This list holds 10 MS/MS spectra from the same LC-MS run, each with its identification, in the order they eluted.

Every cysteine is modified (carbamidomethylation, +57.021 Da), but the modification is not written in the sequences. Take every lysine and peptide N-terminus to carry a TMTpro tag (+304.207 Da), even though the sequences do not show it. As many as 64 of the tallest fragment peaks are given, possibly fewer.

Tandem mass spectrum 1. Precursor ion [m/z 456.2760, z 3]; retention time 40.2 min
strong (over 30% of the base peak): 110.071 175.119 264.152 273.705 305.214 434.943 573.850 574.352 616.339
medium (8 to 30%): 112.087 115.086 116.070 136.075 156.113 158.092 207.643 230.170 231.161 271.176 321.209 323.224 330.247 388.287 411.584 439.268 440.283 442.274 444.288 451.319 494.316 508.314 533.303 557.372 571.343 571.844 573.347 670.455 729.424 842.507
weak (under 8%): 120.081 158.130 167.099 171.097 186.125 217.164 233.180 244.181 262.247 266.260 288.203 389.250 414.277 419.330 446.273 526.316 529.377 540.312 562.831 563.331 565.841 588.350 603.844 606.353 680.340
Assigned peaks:
112.087: imm R-NH3
158.092: y1-NH3
175.119: y1
186.125: y3-H2O^2
231.161: b1^2
271.176: y2-NH3
288.203: y2
305.214: cleaved tag
389.250: y3
434.943: parent-CH4SO^3
446.273: b5^2
533.303: y5
540.312: b7^2
557.372: b2-NH3
616.339: y6-CH4SO
670.455: b3-NH3
680.340: y6
729.424: y7-CH4SO
842.507: y8-CH4SO
Candidate: RILM(+15.99)GSTLR
How sure: almost certain, 99%

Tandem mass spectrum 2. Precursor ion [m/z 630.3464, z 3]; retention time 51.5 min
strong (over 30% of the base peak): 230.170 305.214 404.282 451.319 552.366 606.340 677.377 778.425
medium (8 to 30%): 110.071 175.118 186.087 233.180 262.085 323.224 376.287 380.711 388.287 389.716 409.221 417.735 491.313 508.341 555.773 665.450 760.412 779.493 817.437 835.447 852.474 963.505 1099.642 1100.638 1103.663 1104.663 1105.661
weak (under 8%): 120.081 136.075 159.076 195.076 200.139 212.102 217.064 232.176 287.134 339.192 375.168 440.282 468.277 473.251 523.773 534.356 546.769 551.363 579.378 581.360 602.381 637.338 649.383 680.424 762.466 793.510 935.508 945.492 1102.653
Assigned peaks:
159.076: int(TG)
186.087: int(GQ)
262.085: int(M(+15.99)N)
287.134: int(TGQ)
305.214: cleaved tag
375.168: int(M(+15.99)NL)
376.287: a1
404.282: b1
451.319: y1
491.313: b2
534.356: y2-H2O
552.366: y2
606.340: b3
649.383: a4
665.450: y3
677.377: b4
760.412: b5-H2O
762.466: y4-NH3
778.425: b5
779.493: y4
817.437: b6-H2O
835.447: b6
935.508: a7
945.492: b7-H2O
963.505: b7
Candidate: VSDATGQM(+15.99)NLTK
How sure: almost certain, 99%

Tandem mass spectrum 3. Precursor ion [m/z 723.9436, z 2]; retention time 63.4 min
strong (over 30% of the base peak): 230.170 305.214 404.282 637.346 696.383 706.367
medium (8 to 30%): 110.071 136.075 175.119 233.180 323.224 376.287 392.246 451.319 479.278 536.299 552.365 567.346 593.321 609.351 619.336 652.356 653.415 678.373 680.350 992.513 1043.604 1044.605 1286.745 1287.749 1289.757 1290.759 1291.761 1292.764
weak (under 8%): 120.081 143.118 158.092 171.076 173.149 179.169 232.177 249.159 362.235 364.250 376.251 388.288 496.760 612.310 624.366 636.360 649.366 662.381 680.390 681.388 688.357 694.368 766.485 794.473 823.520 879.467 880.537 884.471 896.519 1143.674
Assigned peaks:
136.075: imm Y
305.214: cleaved tag
376.287: a1
404.282: b1
451.319: y1
552.365: y2
567.346: b2
624.366: b3
653.415: y3
681.388: b4
794.473: b5
823.520: y5
880.537: y6
1043.604: y7
Candidate: VYGGLTTK
How sure: almost certain, 99%

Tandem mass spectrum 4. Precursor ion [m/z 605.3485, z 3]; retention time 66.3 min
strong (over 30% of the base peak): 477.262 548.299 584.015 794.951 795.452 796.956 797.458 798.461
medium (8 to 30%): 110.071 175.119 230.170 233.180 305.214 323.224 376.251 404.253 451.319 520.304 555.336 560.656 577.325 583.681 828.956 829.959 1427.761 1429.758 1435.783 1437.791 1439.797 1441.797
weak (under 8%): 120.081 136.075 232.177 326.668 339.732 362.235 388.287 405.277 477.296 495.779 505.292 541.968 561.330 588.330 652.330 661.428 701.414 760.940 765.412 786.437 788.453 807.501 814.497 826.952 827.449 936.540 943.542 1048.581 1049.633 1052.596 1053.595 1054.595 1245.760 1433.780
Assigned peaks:
175.119: y1
305.214: cleaved tag
339.732: y3^2
376.251: b1
404.253: y4^2
477.296: a2
505.292: b2
584.015: parent-CH4SO^3
588.330: b3-CH4SO
652.330: b3
661.428: y3-NH3
701.414: b4-CH4SO
765.412: b4
807.501: y4
814.497: b5-CH4SO
936.540: y5
943.542: b6-CH4SO
1049.633: y6
Candidate: AEM(+15.99)LLEEAKR
How sure: highly likely, 90%

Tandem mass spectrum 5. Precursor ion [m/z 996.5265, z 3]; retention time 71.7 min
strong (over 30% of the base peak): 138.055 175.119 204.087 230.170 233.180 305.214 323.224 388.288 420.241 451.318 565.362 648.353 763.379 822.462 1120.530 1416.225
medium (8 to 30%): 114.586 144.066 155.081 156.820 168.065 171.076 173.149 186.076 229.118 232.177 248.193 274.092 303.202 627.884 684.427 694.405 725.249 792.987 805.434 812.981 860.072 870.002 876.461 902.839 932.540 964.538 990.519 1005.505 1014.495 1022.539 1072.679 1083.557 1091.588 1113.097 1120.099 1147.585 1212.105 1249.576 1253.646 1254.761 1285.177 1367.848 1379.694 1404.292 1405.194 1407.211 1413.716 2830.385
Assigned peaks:
229.118: int(LD)
305.214: cleaved tag
420.241: b1
451.318: y1
565.362: y2
627.884: y5^2
648.353: b3
684.427: y6^2
694.405: y3
763.379: b4
805.434: y4-NH3
812.981: y8^2
822.462: y4
870.002: y9^2
876.461: b5
990.519: parent-H2O^3
1005.505: b6
1083.557: b13^2
1113.097: y13^2
1120.530: b7
1147.585: b14^2
1212.105: b15^2
1249.576: b8
1254.761: y5
1367.848: y6
Candidate: DLDDIEDENEQLKQENK
How sure: almost certain, 99%

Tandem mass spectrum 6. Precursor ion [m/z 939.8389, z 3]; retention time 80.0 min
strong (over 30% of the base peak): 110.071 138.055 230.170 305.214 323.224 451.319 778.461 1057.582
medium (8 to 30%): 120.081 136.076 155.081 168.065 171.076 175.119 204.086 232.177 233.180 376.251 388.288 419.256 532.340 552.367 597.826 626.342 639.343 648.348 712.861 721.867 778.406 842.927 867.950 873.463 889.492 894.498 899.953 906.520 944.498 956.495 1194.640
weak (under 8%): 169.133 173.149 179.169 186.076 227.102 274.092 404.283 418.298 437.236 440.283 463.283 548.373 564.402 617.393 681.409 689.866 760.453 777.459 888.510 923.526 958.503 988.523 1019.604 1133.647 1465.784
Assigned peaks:
110.071: imm H
227.102: int(PE)
305.214: cleaved tag
419.256: b1
451.319: y1
532.340: b2
552.367: y2
597.826: b8^2
639.343: b9-H2O^2
648.348: b9^2
681.409: y3
712.861: b10-H2O^2
721.867: b10^2
760.453: y4-H2O
778.406: b11^2
778.461: y4
842.927: b12^2
873.463: b5
888.510: y5-H2O
889.492: y5-NH3
899.953: b13^2
906.520: y5
944.498: b6
956.495: b14^2
1019.604: y6
1057.582: b7
1133.647: y7
1194.640: b8
Candidate: NLPEDAIHTM(+15.99)IENLQPETK
How sure: almost certain, 99%

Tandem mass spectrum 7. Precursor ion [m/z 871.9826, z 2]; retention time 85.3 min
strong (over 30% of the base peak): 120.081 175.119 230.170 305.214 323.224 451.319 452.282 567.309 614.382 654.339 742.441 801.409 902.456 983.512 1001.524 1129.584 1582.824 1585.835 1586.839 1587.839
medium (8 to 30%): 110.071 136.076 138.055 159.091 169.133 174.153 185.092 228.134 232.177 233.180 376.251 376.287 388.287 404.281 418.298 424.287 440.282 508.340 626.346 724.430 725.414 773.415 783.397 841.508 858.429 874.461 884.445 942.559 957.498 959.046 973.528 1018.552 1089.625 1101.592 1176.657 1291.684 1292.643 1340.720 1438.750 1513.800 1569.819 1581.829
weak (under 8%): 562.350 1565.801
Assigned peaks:
120.081: imm F
136.076: imm Y
228.134: int(VQ)
305.214: cleaved tag
424.287: a1
451.319: y1
452.282: b1
567.309: b2
614.382: y2
626.346: a3
654.339: b3
724.430: y3-H2O
725.414: y3-NH3
742.441: y3
773.415: a4
783.397: b4-H2O
801.409: b4
841.508: y4
874.461: a5
884.445: b5-H2O
902.456: b5
942.559: y5
973.528: a6
983.512: b6-H2O
1001.524: b6
1089.625: y6
1101.592: a7
1129.584: b7
1176.657: y7
1291.684: y8
1292.643: b8
Candidate: FDSFTVQYK
How sure: almost certain, 99%

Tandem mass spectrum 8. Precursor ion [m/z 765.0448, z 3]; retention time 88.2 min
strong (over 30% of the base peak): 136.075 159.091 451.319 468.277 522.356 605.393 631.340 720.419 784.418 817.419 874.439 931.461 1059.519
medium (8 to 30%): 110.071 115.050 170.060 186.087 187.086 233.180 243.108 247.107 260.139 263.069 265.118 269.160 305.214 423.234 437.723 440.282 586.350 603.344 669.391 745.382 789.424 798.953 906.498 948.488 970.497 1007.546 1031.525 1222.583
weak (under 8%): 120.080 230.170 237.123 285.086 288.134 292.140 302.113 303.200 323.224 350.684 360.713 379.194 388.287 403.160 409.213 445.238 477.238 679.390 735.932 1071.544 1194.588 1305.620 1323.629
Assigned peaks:
115.050: int(GG)
136.075: imm Y
159.091: imm W
186.087: int(GQ)
237.123: int(YT-CO)
243.108: int(GGQ)
247.107: int(YT-H2O)
260.139: int(TW-CO)
263.069: int(DM(+15.99))
265.118: int(YT)
288.134: int(TW)
302.113: int(WD)
305.214: cleaved tag
403.160: int(TWD)
440.282: a1
451.319: y1
468.277: b1
477.238: y5-NH3^2
522.356: y2
603.344: a2
605.393: y3-CH4SO
631.340: b2
669.391: y3
720.419: y4-CH4SO
784.418: y4
789.424: a3
817.419: b3
874.439: b4
906.498: y5-CH4SO
931.461: b5
970.497: y5
1007.546: y6-CH4SO
1031.525: a6
1059.519: b6
1071.544: y6
1194.588: a7
1222.583: b7
1305.620: b8-H2O
1323.629: b8
Candidate: YYWGGQYTWDM(+15.99)AK
How sure: almost certain, 99%

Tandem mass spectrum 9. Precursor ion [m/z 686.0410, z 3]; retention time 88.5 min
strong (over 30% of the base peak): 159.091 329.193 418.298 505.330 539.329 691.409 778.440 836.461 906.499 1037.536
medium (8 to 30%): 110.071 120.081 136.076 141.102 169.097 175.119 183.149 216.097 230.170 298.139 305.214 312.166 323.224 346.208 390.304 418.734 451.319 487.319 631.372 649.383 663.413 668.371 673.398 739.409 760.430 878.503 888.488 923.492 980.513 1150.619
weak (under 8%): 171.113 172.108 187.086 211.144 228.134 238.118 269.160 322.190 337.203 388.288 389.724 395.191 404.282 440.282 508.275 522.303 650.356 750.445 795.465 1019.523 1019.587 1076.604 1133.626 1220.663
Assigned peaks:
141.102: int(PA-CO)
159.091: imm W
169.097: int(PA)
171.113: int(LG)
175.119: y1
183.149: int(PI-CO)
211.144: int(PI)
216.097: int(SQ)
228.134: int(LGG)
298.139: int(PAE)
305.214: cleaved tag
312.166: y3-NH3
329.193: y3
390.304: a1
395.191: int(PAEP)
418.298: b1
418.734: y8^2
487.319: b2-H2O
505.330: b2
508.275: int(PAEPI)
522.303: y5-NH3
539.329: y5
650.356: y6-H2O
663.413: a3
668.371: y6
673.398: b3-H2O
691.409: b3
739.409: y7
750.445: a4
760.430: b4-H2O
778.440: b4
836.461: y8
878.503: a5
888.488: b5-H2O
906.499: b5
923.492: y9
980.513: y10
1019.523: y11-H2O
1019.587: b6
1037.536: y11
1076.604: b7
1133.626: b8
1150.619: y12
1220.663: b9
Candidate: LSWSQLGGSPAEPIPGR
How sure: almost certain, 99%

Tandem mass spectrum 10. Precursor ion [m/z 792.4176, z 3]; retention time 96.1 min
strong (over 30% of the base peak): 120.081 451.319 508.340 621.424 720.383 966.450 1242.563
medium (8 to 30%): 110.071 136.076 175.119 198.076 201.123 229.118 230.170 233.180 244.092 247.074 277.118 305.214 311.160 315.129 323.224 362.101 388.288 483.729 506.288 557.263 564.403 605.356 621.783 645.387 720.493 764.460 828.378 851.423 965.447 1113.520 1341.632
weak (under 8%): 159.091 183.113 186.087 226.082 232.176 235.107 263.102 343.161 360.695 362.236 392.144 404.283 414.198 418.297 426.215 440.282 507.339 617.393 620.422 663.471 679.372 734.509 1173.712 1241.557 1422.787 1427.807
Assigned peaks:
120.081: imm F
186.087: int(NA)
201.123: int(EV-CO)
226.082: int(EN-H2O)
229.118: int(EV)
235.107: int(DF-CO)
244.092: int(EN)
247.074: int(DM)
263.102: int(DF)
277.118: int(FE)
305.214: cleaved tag
315.129: int(ENA)
343.161: int(VEN)
362.101: int(DMD)
392.144: int(DFE)
414.198: int(VENA)
451.319: y1
506.288: b2
508.340: y2
605.356: b3
621.424: y3
720.383: b4
720.493: y4
851.423: b5
966.450: b6
1113.520: b7
1242.563: b8
1341.632: b9
Candidate: SNVDMDFEVENAVLGK
How sure: almost certain, 99%

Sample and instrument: Biological source: Homo sapiens. Proteins were cut into peptides with trypsin. Acquisition details: instrument Orbitrap Exploris 480, fragmentation HCD.